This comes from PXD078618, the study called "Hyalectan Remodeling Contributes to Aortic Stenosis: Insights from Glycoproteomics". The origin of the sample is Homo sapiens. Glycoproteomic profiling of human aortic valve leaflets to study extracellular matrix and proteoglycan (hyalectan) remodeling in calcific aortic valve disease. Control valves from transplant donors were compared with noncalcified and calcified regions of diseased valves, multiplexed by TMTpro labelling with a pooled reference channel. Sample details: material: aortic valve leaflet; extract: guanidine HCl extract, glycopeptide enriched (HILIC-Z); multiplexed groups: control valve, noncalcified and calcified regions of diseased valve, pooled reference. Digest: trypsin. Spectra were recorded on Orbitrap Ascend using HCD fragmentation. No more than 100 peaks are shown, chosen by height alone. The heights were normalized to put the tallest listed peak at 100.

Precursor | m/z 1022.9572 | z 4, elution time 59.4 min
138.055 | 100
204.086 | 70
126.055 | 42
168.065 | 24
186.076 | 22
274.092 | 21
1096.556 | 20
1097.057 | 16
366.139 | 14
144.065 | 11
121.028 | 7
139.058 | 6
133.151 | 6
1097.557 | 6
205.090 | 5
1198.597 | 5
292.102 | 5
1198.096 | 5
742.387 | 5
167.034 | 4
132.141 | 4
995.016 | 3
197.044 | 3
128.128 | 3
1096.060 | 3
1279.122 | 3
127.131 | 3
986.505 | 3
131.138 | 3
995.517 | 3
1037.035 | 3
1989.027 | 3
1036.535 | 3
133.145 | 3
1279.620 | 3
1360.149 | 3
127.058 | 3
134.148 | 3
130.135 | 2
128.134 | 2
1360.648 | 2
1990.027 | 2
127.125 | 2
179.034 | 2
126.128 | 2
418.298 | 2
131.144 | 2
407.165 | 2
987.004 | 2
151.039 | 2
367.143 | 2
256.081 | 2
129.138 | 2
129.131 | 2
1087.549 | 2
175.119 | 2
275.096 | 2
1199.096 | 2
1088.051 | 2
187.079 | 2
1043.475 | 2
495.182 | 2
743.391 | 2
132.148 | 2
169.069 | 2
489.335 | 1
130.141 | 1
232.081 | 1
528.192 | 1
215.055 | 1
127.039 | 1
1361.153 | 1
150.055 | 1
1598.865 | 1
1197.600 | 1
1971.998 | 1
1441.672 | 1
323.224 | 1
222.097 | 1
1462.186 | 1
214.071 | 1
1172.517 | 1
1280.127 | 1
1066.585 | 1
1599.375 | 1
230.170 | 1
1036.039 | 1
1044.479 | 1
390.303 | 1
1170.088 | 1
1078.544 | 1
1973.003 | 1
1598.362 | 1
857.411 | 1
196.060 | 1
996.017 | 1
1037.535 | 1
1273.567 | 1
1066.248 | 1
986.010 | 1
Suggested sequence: (tmtpro)-LANLTQGEDQYYLR with an N-glycan of about 2101 Da, composition not settled
ID confidence: probable, 90%
Precursor neutral mass: 4087.800 Da
Annotation: 126.128 tag reporter, 127.125 tag reporter, 127.131 tag reporter, 128.128 tag reporter, 128.134 tag reporter, 129.131 tag reporter, 129.138 tag reporter, 130.135 tag reporter, 130.141 tag reporter, 131.138 tag reporter, 131.144 tag reporter, 132.141 tag reporter, 132.148 tag reporter, 133.145 tag reporter, 133.151 tag reporter, 134.148 tag reporter, 138.055 ox HexNAc fragment, 139.058 ox HexNAc fragment isotope, 144.065 ox HexNAc fragment, 168.065 ox HexNAc-2H2O, 169.069 ox HexNAc-2H2O isotope, 175.119 y1, 186.076 ox HexNAc-H2O, 187.079 ox HexNAc-H2O isotope, 204.086 ox HexNAc, 205.090 ox HexNAc isotope, 274.092 ox NeuAc-H2O, 275.096 ox NeuAc-H2O isotope, 292.102 ox NeuAc, 366.139 ox HexHexNAc, 367.143 ox HexHexNAc isotope, 418.298 b1, 489.335 b2, 528.192 ox Hex2HexNAc, 742.387 y5, 743.391 y5 isotope, 1043.475 y8, 1044.479 y8 isotope, 1096.060 Y1++, 1197.600 Y2++